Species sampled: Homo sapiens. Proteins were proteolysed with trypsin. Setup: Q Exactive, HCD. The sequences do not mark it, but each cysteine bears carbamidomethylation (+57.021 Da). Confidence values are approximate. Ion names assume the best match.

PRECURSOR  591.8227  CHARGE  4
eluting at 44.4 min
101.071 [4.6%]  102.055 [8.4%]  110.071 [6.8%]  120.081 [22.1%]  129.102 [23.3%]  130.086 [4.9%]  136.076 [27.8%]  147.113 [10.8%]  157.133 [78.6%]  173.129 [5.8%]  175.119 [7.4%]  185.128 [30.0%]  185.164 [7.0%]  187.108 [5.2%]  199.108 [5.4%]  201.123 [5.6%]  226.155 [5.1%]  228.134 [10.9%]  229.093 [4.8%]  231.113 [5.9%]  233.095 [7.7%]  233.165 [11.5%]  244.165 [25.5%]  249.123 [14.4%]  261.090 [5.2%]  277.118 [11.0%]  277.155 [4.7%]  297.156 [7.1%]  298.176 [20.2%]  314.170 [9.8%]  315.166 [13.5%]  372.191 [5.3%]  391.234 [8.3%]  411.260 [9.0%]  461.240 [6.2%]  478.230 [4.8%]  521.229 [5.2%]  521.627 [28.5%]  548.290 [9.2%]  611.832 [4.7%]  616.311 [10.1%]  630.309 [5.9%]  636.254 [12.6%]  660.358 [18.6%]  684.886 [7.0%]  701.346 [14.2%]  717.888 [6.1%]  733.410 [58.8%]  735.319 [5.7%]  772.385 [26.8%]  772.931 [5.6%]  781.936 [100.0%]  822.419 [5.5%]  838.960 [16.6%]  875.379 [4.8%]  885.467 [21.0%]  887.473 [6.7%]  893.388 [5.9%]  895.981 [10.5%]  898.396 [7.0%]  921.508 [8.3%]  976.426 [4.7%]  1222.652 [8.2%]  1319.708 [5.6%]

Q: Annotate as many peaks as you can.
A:
- y1 +K, 147.113
- y2 +P, 244.165
- y3 +F, 391.234
- y12²⁺, 684.886
- y13²⁺ +P, 733.410
- y14²⁺ +P, 781.936
- y14³⁺, 521.627
- y15²⁺ +N, 838.960
- y16²⁺ +N, 895.981
- b2 +AI, 185.128
- b3 +E, 314.170
- b4 +F, 461.240
- y1-H2O, 129.102
- y1-NH3, 130.086
- y2-H2O, 226.155
- y14-H2O²⁺, 772.931
- y16-NH3²⁺, 887.473
- a2, 157.133
- internal LN, 228.134
- internal NN, 229.093
- internal EF-CO, 249.123
- internal EF, 277.118
- imm E, 102.055
- imm F, 120.081

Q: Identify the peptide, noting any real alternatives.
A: AIEFLNNPPEEAPRKPGIFPK (confidence 99%)